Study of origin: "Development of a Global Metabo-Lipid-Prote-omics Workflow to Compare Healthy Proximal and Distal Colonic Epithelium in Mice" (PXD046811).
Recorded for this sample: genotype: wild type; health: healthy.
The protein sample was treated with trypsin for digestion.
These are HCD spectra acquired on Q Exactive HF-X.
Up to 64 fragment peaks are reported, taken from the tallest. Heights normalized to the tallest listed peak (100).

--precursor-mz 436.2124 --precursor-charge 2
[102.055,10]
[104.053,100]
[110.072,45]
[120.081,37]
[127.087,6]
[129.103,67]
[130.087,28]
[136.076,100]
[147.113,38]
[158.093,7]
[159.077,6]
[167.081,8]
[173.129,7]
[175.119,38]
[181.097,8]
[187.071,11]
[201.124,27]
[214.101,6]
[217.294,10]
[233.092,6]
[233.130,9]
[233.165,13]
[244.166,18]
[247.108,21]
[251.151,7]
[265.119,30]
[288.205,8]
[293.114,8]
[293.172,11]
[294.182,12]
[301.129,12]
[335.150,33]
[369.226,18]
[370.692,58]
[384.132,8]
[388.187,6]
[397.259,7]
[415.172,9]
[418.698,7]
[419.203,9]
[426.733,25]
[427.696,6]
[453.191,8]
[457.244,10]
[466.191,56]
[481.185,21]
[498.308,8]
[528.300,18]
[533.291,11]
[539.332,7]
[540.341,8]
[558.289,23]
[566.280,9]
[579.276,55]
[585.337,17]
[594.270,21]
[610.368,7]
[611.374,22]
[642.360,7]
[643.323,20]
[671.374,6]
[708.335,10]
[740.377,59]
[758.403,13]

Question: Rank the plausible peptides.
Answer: MPDMHIK (0.98)

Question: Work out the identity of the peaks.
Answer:
m/z 104.053: immonium M
m/z 110.072: immonium H
m/z 129.103: y_1-H2O
m/z 130.087: y_1-NH3
m/z 147.113: y_1
m/z 370.692: y_6^2
m/z 384.132: int(DMH)
m/z 397.259: y_3
m/z 427.696: precursor-NH3^2
m/z 481.185: int(PDMH)
m/z 528.300: y_4
m/z 594.270: int(PDMHI)
m/z 643.323: y_5
m/z 740.377: y_6

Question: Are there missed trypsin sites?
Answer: The peptide contains none.